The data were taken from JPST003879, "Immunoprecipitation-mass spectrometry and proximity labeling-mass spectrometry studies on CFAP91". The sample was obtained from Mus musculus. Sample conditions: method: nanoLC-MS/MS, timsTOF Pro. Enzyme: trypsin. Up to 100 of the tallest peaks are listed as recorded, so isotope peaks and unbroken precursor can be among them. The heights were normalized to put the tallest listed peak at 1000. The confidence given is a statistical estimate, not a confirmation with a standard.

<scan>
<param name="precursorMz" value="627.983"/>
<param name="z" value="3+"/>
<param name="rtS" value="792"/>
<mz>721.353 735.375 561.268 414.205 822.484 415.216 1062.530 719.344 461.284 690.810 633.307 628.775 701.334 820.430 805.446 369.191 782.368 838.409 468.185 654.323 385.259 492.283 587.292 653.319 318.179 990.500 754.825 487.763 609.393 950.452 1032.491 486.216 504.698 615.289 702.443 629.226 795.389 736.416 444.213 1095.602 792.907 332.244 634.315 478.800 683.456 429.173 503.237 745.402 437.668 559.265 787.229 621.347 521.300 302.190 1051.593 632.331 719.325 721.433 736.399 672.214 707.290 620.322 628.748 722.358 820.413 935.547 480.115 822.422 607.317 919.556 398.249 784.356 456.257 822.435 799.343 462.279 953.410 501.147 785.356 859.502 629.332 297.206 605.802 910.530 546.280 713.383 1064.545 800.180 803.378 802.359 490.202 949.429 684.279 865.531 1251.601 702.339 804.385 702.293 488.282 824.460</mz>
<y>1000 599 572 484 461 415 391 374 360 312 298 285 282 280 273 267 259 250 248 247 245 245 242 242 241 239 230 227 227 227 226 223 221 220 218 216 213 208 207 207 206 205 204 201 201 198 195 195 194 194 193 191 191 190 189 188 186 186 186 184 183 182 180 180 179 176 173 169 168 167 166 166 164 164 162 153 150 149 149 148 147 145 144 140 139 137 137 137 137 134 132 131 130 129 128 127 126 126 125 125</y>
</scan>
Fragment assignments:
414.21 b3
461.28 y4
561.27 b4
615.29 b5-NH3
701.33 b6-H2O
702.34 b6-H2O+i
719.34 b6
721.35 y6
722.36 y6+i
802.36 b7-H2O
803.38 b7-NH3
804.39 b7-NH3+i
820.43 y7
1062.53 b9
Peptide candidates:
  (+57.02)-LQDFASTIEVMEEGKK, probability 0.40